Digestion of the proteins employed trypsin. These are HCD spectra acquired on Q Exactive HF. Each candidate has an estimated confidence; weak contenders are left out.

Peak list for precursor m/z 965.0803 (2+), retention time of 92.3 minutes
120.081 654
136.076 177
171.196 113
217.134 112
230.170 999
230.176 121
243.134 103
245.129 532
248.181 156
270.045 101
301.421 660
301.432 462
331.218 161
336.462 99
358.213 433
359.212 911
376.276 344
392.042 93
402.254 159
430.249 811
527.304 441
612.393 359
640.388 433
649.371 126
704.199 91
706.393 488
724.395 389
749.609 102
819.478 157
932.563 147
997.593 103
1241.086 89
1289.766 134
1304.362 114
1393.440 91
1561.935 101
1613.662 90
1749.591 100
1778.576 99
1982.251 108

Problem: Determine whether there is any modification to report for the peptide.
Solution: Yes, the peptide bears a TMT 6/10/11-plex tag on the N-terminus and a TMT 6/10/11-plex tag on K14.

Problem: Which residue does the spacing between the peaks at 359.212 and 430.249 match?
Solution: The gap comes to 71.037. The residue that fits is alanine (A), residue mass 71.037.

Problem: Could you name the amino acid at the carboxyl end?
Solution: Lysine, written K.

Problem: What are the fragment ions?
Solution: y1 +K[TMT6plex] = 376.276 | y4 +GSE = 649.371 | y5 +G = 706.393 | y6 +L = 819.478 | y7 +L = 932.563 | y10 +PFI = 1289.766 | b1 +[TMT6plex]-E = 359.212 | b2 +A = 430.249 | b3 +P = 527.304 | b4 +L = 640.388 | b7 +PFI = 997.593 | a1 = 331.218 | a2 = 402.254 | a4 = 612.393 | int(PF-CO) = 217.134 | int(PF) = 245.129 | int(LPF) = 358.213 | imm(F) = 120.081 | cleaved tag = 230.170

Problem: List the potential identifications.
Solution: [TMT6plex]-EAPLPFILLGGSEK[TMT6plex], 99%

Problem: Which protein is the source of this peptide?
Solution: Rap guanine nucleotide exchange factor 2 (Rapgef2, Q8CHG7), residues 394 to 407.

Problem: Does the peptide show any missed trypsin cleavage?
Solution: No site was missed.

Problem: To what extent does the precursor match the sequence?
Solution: Against the calculated m/z of 965.0767, the error is +3.7 ppm.

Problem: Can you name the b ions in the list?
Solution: b1, b2, b3, b4 and b7.